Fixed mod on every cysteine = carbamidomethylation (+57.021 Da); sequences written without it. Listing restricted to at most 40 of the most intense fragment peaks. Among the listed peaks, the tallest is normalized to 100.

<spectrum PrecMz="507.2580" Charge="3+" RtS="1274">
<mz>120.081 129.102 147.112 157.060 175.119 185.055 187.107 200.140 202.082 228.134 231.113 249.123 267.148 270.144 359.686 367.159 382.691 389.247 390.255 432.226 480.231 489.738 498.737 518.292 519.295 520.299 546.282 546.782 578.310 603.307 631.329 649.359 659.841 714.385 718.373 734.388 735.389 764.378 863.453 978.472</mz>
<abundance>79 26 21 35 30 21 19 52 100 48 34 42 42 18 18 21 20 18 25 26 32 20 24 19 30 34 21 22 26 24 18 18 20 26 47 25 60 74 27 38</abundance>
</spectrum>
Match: SNLNIDVGETSKDK (0.99)
Modified residues: none
Elemental formula: C62H106N18O26
Monoisotopic mass: 1518.7526 Da
Mass error: -0.3 ppm
Intensity explained: 39%
Organism: Psylliodes chrysocephalus
Observed mass: 1518.752 Da
Fragment ions: [(147.112, "y1 +K"), (578.310, "y5"), (764.378, "y7 +GE"), (382.691, "y7++"), (863.453, "y8 +V"), (432.226, "y8++"), (978.472, "y9 +D"), (489.738, "y9++"), (546.282, "y10++ +I"), (603.307, "y11++ +N"), (659.841, "y12++ +L"), (202.082, "b2 +SN"), (129.102, "y1-H2O"), (187.107, "y3-NH3++"), (185.055, "b2-NH3"), (546.782, "y10++ iso1")]

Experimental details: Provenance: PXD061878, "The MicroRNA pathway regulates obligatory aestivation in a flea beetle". The sample is from Psylliodes chrysocephalus. Experimental condition: material: whole body, adult females (pool of 4). Peptides were generated by digestion with trypsin. These are HCD spectra acquired on Q Exactive.